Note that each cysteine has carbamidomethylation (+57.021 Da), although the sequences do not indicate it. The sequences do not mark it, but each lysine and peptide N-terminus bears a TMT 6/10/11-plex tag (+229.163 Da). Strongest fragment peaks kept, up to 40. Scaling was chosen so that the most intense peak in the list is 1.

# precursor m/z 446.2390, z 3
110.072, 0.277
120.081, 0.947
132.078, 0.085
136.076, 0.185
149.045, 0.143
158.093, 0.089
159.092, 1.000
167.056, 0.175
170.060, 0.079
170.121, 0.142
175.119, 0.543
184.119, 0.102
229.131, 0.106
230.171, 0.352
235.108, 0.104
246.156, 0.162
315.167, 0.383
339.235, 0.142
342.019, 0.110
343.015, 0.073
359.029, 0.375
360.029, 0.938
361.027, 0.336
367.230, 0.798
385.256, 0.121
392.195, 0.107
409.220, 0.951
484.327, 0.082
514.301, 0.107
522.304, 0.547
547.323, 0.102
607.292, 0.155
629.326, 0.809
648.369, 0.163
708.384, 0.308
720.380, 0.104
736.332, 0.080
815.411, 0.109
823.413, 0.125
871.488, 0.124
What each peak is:
- y1 +R, 175.12
- y2 +A, 246.16
- y3 +Y, 409.22
- y4 +L, 522.30
- y5 +W, 708.38
- y6 +D, 823.41
- b1 +H, 367.23
- b1^2, 184.12
- b2 +F, 514.30
- b3 +D, 629.33
- b3^2, 315.17
- b4 +W, 815.41
- y1-17, 158.09
- y2-17, 229.13
- y3-17, 392.20
- a1, 339.24
- internal-YA, 235.11
- imm H, 110.07
- imm F, 120.08
- imm Y, 136.08
- imm W, 159.09
- tag ion, 230.17
Peptide matches:
1. HFDWLYAR [almost certain]
PTMs: only the fixed ones | Molecular formula: C62[13C]4H90N15[15N]O14 | Calculated mass: 1335.6927 Da | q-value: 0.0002 | Protein match: Sorting nexin (Snx18, D3ZZ38) | Position in protein: 306-313 | Observed mass: 1335.695 Da | Stretches of unproven order: none

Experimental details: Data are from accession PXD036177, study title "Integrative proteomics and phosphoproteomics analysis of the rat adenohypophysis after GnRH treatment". The sample was obtained from Rattus norvegicus. Experimental condition: material: adenohypophysis; multiplexed conditions: negative control and GnRH (gonadorelin) treated. Proteolysis: trypsin. The mass spectrometer used was Q Exactive HF, with HCD as the fragmentation method.